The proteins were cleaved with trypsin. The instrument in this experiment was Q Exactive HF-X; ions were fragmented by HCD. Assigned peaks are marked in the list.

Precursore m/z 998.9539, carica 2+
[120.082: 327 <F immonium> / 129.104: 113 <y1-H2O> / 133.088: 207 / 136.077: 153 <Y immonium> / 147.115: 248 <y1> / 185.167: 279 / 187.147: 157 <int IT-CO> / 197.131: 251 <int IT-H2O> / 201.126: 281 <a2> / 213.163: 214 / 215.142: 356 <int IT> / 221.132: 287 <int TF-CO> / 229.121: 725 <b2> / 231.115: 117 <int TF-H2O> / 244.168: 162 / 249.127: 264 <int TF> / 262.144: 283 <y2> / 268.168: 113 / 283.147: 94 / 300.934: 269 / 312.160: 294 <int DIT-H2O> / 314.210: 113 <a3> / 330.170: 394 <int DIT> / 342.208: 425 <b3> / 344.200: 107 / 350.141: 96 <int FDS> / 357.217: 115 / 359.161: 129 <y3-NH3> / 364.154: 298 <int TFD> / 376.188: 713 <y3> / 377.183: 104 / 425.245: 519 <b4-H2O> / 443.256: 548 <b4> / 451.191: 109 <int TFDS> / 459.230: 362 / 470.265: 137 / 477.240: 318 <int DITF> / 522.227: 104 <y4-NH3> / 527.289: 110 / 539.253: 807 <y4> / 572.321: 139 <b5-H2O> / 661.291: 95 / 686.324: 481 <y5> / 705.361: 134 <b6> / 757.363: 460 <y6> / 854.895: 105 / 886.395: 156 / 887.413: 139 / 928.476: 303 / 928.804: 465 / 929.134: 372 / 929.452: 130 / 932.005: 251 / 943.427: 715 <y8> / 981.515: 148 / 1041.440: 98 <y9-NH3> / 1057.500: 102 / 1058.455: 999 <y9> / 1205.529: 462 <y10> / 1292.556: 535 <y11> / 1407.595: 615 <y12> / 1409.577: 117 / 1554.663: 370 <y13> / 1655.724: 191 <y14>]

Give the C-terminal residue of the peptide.
Lysine, i.e. K.

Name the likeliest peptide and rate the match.
LDITFDSFN[+0.9840]GEAFYNDK
Probability correct: 99%
Also possible: n/a

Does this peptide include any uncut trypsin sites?
None were missed.

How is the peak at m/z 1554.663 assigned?
m/z 1554.663 = y13; the last 13 residues (FDSFNGEAFYNDK), charge 1+.

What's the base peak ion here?
The peak at m/z 1058.455 is y9: the last 9 residues (NGEAFYNDK), charge 1+.